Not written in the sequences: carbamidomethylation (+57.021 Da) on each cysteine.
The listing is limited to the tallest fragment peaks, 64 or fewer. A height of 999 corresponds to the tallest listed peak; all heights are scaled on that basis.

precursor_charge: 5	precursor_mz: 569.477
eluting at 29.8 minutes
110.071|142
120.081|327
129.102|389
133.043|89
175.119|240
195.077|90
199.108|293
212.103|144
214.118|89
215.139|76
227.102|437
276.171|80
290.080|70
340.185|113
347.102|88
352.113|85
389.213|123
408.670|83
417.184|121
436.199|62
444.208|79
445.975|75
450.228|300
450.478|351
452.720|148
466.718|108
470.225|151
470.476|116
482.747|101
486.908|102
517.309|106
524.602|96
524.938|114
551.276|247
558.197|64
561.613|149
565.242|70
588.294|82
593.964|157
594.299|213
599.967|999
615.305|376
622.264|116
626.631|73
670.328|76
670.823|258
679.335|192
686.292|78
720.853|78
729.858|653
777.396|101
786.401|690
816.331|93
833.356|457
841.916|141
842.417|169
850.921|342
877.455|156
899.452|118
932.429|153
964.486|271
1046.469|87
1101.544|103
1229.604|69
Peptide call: FKCEGPNVNPELTQGAHSSCLKVDR - 0.99
Modifications: only the fixed ones | Calculated mass: 2842.3490 Da | Explained intensity: 78% | Backbone bonds with an ion: 18 of 24 | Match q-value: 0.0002 | Source protein: Coiled-coil domain-containing protein 141 (CCDC141, Q6ZP82) | Position in protein: 198-222 | Organism: Homo sapiens | Order taken from the database: F1-K2, P6-N7, G15-A16, S19-L21, V23-D24
Identified fragments:
175.119 → y1
389.213 → y3
517.309 → y4
877.455 → y7
964.486 → y8
482.747 → y8 2+
1101.544 → y9
551.276 → y9 2+
1229.604 → y11
615.305 → y11 2+
679.335 → y12 2+
729.858 → y13 2+
486.908 → y13 3+
786.401 → y14 2+
524.602 → y14 3+
850.921 → y15 2+
899.452 → y16 2+
599.967 → y16 3+
276.171 → b2
436.199 → b3
565.242 → b4
622.264 → b5
833.356 → b7
417.184 → b7 2+
932.429 → b8
466.718 → b8 2+
1046.469 → b9
670.328 → y12-H2O 2+
670.823 → y12-NH3 2+
720.853 → y13-H2O 2+
777.396 → y14-H2O 2+
841.916 → y15-H2O 2+
816.331 → b7-NH3
408.670 → b7-NH3 2+
199.108 → internal-PE-CO
212.103 → internal-PN
214.118 → internal-NV
215.139 → internal-LT
227.102 → internal-PE
290.080 → internal-CE
340.185 → internal-PEL
347.102 → internal-CEG
110.071 → H immonium
120.081 → F immonium
133.043 → C(cam) immonium
524.938 → y14 3+ M+1
842.417 → y15-H2O 2+ M+1

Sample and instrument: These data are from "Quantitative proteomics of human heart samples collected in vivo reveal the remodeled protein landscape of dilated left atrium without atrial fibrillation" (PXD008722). Taxonomy: Homo sapiens. Recorded for this sample: material: right atrium biopsy; clinical group: mitral valve regurgitation; fraction: 1. Protease: trypsin. Instrument and fragmentation method: Q Exactive, HCD.